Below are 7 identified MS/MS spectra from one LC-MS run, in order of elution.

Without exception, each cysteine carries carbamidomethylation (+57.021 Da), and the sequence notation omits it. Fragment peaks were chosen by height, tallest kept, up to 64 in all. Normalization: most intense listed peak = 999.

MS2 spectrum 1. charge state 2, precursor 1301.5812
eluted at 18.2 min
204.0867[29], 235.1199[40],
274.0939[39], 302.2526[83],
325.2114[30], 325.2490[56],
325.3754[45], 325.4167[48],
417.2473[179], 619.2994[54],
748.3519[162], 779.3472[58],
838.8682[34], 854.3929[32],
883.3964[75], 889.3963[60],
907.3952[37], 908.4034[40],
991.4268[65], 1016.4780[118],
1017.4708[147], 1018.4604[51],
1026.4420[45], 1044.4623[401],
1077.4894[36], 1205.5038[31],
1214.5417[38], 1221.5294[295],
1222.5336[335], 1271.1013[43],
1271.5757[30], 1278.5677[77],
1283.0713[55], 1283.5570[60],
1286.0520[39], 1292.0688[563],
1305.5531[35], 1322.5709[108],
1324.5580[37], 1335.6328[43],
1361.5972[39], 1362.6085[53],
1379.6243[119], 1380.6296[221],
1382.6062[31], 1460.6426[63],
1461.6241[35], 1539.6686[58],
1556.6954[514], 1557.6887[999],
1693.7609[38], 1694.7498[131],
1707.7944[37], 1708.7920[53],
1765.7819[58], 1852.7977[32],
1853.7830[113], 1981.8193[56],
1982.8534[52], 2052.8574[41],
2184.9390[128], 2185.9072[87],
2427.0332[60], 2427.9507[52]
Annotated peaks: 417.2473 y3 +LER, 619.2994 y5 +SD, 748.3519 y6 +E, 1221.5294 y11, 1322.5709 y12 +T, 1556.6954 y14 +PH, 1693.7609 y15 +H, 1026.4420 y19++, 907.3952 b10, 1044.4623 b11 +H, 1278.5677 b13 +PH, 1379.6243 b14 +T, 1852.7977 b19, 1981.8193 b20 +E, 991.4268 b20++, 1305.5531 y12-NH3, 1539.6686 y14-NH3, 838.8682 y15-NH3++, 889.3963 b10-H2O, 1361.5972 b14-H2O, 1292.0688 parent-NH3++, 235.1199 int HP, 908.4034 b10 iso1, 1222.5336 y11 iso1, 1362.6085 b14-H2O iso1, 1380.6296 b14 iso1, 1557.6887 y14 iso1, 1694.7498 y15 iso1
Plausible peptides: {"SSSSVTASEAHPHTPSSSDESDLER as its M+2 isotope": "fairly high, 90%"}
Monoisotopic mass: 2599.1270 Da
Bonds covered: 8 of 24
Species: Equus caballus

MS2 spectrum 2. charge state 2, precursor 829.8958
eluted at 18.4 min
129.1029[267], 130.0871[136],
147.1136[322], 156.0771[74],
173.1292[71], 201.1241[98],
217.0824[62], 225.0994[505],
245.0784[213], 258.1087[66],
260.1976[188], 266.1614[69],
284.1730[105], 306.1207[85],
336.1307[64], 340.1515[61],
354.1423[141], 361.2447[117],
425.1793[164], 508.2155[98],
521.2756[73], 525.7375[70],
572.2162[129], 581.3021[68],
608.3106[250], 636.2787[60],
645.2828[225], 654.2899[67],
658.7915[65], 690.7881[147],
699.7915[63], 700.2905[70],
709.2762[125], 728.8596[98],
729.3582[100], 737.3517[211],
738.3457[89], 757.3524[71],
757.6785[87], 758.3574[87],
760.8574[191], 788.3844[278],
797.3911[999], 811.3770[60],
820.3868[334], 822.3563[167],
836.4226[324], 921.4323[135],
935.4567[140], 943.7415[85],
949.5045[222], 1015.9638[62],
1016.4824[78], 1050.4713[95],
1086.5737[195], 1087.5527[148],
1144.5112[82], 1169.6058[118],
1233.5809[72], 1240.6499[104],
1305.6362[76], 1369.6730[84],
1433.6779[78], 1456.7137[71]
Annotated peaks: 147.1136 y1 +K, 260.1976 y2 +L, 361.2447 y3 +T, 521.2756 y4 +C, 608.3106 y5 +S, 737.3517 y6 +E, 836.4226 y7 +V, 949.5045 y8 +I, 1086.5737 y9 +H, 1433.6779 y12 +EAM(+15.99), 760.8574 y13++ +S, 225.0994 b2 +HS, 354.1423 b3 +E, 425.1793 b4 +A, 572.2162 b5 +M(+15.99), 709.2762 b6 +H, 822.3563 b7 +I, 921.4323 b8 +V, 1050.4713 b9 +E, 525.7375 b9++, 699.7915 b12++ +SCT, 129.1029 y1-H2O, 130.0871 y1-NH3, 1169.6058 y10-CH4SO, 1369.6730 y12-CH4SO, 1456.7137 y13-CH4SO, 728.8596 y13-CH4SO++, 336.1307 b3-H2O, 508.2155 b5-CH4SO, 758.3574 b7-CH4SO, 690.7881 b12-H2O++, 797.3911 parent-CH4SO++, 820.3868 parent-H2O++, 217.0824 int SE, 700.2905 b12++ iso1, 729.3582 y13-CH4SO++ iso1
Plausible peptides: {"HSEAM(+15.99)HIVESCTLK as its M+1 isotope": "high, 99%"}
Monoisotopic mass: 1656.7600 Da
Bonds covered: 13 of 13
Species: Equus caballus

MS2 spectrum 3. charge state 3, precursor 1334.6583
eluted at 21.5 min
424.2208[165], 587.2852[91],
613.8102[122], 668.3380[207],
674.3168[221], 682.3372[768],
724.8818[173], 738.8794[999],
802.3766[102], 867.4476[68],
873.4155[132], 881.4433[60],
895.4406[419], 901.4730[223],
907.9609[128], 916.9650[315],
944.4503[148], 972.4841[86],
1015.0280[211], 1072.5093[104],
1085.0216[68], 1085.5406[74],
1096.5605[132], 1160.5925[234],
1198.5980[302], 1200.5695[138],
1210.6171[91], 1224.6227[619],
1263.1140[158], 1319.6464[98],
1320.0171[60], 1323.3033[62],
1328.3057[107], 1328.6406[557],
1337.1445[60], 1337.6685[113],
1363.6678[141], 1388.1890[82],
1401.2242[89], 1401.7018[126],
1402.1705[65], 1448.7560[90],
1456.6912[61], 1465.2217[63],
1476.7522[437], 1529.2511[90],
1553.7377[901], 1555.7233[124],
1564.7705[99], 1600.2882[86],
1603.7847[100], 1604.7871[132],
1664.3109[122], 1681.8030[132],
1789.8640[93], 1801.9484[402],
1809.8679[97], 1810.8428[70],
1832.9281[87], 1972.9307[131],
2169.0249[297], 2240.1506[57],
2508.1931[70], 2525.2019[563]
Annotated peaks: 424.2208 y4, 587.2852 y5 +Y, 674.3168 y6 +S, 802.3766 y7 +Q, 873.4155 y8 +A, 944.4503 y9 +A, 1072.5093 y10 +Q, 1200.5695 y11 +Q, 1328.6406 y12 +Q, 1456.6912 y13 +Q, 1553.7377 y14 +P, 1681.8030 y15 +Q, 1809.8679 y16 +Q, 1972.9307 y17 +Y, 2169.0249 y19 +PV, 1085.0216 y19++, 2525.2019 y23, 1263.1140 y23++, 1319.6464 y24++ +I, 1388.1890 y25++ +H, 895.4406 b7, 613.8102 b10++ +PPH, 1363.6678 b11 +H, 682.3372 b11++, 1476.7522 b12 +I, 738.8794 b12++, 881.4433 b15++ +PTS, 1832.9281 b16 +A, 916.9650 b16++, 1015.0280 b18++ +PV, 1096.5605 b19++ +Y, 1160.5925 b20++ +Q, 1224.6227 b21++ +Q, 1401.2242 b24++ +PQQ, 1465.2217 b25++ +Q, 1529.2511 b26++ +Q, 1564.7705 b27++ +A, 1600.2882 b28++ +A, 1664.3109 b29++ +Q, 2508.1931 y23-NH3, 907.9609 b16-H2O++, 867.4476 a7, 1448.7560 a12, 1328.3057 parent-H2O+++
Plausible peptides: {"RPQEQQQPPHHIPTSAPVYQQPQQQQAAQSYGGYK as its M+1 isotope": "high, 99%"}
Monoisotopic mass: 3999.9365 Da
Bonds covered: 20 of 34
Species: Equus caballus

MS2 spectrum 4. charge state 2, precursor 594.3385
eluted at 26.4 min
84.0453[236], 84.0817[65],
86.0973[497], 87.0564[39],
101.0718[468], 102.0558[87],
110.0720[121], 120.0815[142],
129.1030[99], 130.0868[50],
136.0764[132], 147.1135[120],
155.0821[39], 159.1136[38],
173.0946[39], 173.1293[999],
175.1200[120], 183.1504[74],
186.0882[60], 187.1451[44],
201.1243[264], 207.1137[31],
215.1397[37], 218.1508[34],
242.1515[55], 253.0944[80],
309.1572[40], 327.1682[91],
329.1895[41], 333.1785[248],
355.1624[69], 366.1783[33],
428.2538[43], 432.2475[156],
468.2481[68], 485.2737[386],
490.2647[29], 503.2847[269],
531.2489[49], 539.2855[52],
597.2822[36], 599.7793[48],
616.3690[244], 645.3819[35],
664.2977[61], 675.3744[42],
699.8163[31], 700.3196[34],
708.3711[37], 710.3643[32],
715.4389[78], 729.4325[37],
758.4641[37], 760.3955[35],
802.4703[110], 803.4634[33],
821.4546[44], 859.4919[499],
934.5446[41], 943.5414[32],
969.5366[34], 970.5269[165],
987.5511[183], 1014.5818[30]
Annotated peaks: 147.1135 y1 +K, 333.1785 y3 +GE, 432.2475 y4 +V, 503.2847 y5 +A, 616.3690 y6 +L, 715.4389 y7 +V, 802.4703 y8 +S, 859.4919 y9 +G, 987.5511 y10 +Q, 201.1243 b2 +SL, 129.1030 y1-H2O, 130.0868 y1-NH3, 485.2737 y5-H2O, 969.5366 y10-H2O, 970.5269 y10-NH3, 173.1293 a2, 186.0882 int QG, 242.1515 int LQ, 84.0453 immonium E-H2O, 84.0817 immonium K-NH3, 86.0973 immonium L/I, 101.0718 immonium Q, 102.0558 immonium E
Plausible peptides: {"SLQGSVLAVGEK": "high, 99%"}
Monoisotopic mass: 1186.6558 Da
Bonds covered: 9 of 11
Species: Equus caballus

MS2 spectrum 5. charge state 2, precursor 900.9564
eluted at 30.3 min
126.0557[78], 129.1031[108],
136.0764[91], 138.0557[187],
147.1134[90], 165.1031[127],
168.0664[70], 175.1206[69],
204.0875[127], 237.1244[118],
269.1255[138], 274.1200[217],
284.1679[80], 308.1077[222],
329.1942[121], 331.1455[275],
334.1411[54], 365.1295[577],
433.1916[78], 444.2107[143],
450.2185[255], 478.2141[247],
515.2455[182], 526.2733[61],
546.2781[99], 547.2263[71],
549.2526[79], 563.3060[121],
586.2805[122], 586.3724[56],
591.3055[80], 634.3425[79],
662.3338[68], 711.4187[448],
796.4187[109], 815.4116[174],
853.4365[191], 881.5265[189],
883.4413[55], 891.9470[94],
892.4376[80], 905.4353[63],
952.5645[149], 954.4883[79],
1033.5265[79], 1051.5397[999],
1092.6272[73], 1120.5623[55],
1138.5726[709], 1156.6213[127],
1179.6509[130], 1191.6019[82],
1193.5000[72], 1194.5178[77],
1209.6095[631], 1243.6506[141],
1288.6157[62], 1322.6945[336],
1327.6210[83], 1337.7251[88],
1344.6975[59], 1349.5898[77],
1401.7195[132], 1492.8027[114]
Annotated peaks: 147.1134 y1 +K, 515.2455 y4 +ACH, 586.2805 y5 +A, 796.4187 y7 +PL, 853.4365 y8 +G, 954.4883 y9 +T, 1051.5397 y10 +P, 526.2733 y10++, 1138.5726 y11 +S, 1209.6095 y12 +A, 1322.6945 y13 +L, 1492.8027 y15 +GL, 308.1077 b2 +FC, 365.1295 b3 +G, 478.2141 b4 +L, 662.3338 b6 +LA, 129.1031 y1-H2O, 1033.5265 y10-H2O, 1120.5623 y11-H2O, 1191.6019 y12-H2O, 450.2185 a4, 634.3425 a6, 891.9470 parent-NH3++, 331.1455 int CGL
Plausible peptides: {"FCGLLASPTGPLAACHK as its M+1 isotope": "high, 99%"}
Monoisotopic mass: 1798.8858 Da
Bonds covered: 12 of 16
Species: Equus caballus

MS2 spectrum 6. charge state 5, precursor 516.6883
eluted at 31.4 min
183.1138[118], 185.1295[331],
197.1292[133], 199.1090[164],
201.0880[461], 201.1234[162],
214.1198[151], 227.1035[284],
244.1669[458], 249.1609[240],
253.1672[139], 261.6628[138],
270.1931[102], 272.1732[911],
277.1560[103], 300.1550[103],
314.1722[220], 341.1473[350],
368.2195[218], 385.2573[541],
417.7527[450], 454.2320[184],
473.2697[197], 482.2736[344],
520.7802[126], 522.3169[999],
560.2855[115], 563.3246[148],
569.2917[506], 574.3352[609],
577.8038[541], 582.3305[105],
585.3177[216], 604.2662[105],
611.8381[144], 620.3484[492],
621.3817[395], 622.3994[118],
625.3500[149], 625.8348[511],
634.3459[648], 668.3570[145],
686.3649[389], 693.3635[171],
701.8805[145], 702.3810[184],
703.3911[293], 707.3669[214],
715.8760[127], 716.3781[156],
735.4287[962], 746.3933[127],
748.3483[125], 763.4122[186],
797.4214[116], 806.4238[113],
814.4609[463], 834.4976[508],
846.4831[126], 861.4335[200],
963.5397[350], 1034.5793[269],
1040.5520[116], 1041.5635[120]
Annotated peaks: 272.1732 y2 +PR, 385.2573 y3 +L, 522.3169 y4 +H, 261.6628 y4++, 621.3817 y5 +V, 735.4287 y6 +N, 368.2195 y6++, 834.4976 y7 +V, 417.7527 y7++, 963.5397 y8 +E, 482.2736 y8++, 1034.5793 y9 +A, 574.3352 y10++ +L, 270.1931 b2 +LR, 585.3177 b4 +EW, 686.3649 b5 +T, 814.4609 b6 +K, 1040.5520 b8 +PE, 520.7802 b8++, 577.8038 b9++ +N, 634.3459 b10++ +L, 715.8760 b11++ +Y, 473.2697 y8-H2O++, 253.1672 b2-NH3, 668.3570 b5-H2O, 569.2917 b9-NH3++, 625.8348 b10-NH3++, 707.3669 b11-NH3++, 763.4122 b12-H2O++, 185.1295 int LA, 199.1090 int PE-CO, 201.0880 int AE, 214.1198 int VN, 227.1035 int PE, 249.1609 int LY-CO, 277.1560 int LY, 300.1550 int AEV, 314.1722 int LAE, 341.1473 int PEN, 454.2320 int PENL, 716.3781 b11++ iso1, 1041.5635 b8 iso1
Plausible peptides: {"LREWTKPENLYLAEVNVHLPR as its M+2 isotope": "high, 99%"}
Monoisotopic mass: 2576.3863 Da
Bonds covered: 16 of 20

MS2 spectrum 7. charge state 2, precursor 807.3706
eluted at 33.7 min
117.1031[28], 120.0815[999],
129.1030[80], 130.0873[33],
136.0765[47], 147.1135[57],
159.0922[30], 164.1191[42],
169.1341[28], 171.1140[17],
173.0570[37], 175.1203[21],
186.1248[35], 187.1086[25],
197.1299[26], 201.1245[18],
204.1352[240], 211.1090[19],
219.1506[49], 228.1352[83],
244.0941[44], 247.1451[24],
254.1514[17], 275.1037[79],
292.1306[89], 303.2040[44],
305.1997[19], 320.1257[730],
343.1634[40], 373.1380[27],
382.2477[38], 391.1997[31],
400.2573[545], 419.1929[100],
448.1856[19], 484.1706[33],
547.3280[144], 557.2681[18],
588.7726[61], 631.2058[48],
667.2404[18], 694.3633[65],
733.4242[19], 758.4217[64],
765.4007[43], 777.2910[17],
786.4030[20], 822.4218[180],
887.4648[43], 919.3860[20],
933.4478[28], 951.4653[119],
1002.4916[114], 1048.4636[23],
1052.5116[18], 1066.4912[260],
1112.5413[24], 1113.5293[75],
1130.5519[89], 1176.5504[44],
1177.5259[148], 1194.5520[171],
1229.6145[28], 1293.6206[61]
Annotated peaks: 147.1135 y1 +K, 204.1352 y2 +G, 303.2040 y3 +V, 400.2573 y4 +P, 547.3280 y5 +F, 694.3633 y6 +M(+15.99), 765.4007 y7 +A, 822.4218 y8 +G, 951.4653 y9 +E, 1066.4912 y10 +D, 1194.5520 y11 +Q, 1293.6206 y12 +V, 173.0570 b2 +DG, 320.1257 b3 +F, 419.1929 b4 +V, 919.3860 b9, 129.1030 y1-H2O, 130.0873 y1-NH3, 186.1248 y2-H2O, 187.1086 y2-NH3, 382.2477 y4-H2O, 758.4217 y8-CH4SO, 887.4648 y9-CH4SO, 933.4478 y9-H2O, 1002.4916 y10-CH4SO, 1130.5519 y11-CH4SO, 1176.5504 y11-H2O, 1177.5259 y11-NH3, 588.7726 y11-H2O++, 1229.6145 y12-CH4SO, 292.1306 a3, 391.1997 a4, 169.1341 int PV-CO, 197.1299 int PV, 219.1506 int FV-CO, 228.1352 int VQ, 244.0941 int QD, 247.1451 int FV, 254.1514 int PVG, 343.1634 int VQD, 373.1380 int QDE, 120.0815 immonium F
Plausible peptides: {"DGFVQDEGAM(+15.99)FPVGK as its M+1 isotope": "high, 99%"}
Monoisotopic mass: 1611.7239 Da
Bonds covered: 13 of 14
Species: Equus caballus

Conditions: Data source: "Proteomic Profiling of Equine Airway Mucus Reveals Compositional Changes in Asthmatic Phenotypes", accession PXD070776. The specimen is from Equus caballus. Sample conditions: material: airway mucus from bronchoalveolar lavage fluid; extract: Alcian Blue precipitated mucus pellet, FASP tryptic digest. The enzyme used for digestion was trypsin. The spectra come from Q Exactive HF, and fragmentation was by HCD.